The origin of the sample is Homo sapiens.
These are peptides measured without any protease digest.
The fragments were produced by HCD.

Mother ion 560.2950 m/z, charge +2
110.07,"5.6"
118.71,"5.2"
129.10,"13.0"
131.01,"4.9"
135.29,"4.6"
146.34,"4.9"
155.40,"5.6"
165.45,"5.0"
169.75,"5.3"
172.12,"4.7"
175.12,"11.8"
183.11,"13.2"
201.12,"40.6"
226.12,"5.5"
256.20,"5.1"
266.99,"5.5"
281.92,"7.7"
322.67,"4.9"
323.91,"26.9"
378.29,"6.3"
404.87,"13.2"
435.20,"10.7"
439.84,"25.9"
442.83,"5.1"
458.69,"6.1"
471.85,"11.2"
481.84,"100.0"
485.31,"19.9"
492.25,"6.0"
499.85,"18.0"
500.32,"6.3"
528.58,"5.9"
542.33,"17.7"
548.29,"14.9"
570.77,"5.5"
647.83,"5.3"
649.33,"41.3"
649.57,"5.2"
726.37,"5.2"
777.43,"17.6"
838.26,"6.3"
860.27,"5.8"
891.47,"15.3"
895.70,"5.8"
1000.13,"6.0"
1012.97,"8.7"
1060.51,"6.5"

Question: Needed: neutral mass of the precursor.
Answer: 1118.575 Da, calculated as (m/z − 1.00728) × 2.

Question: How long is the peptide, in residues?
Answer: Residue count: 9.

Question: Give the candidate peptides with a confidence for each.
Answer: EVNKTLMER [0.99]

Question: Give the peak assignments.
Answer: 175.12: y1, 435.20: y3, 548.29: y4, 649.33: y5, 777.43: y6, 891.47: y7, 201.12: a2

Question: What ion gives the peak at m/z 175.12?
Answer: Peak m/z 175.12 -> y1: the last residue (R), charge 1+.

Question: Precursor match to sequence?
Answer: Calc. m/z 560.2950, error 0.0 ppm.

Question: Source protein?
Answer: T-complex protein 11-like protein 2 (TCP11L2, Q8N4U5), residues 399 to 407.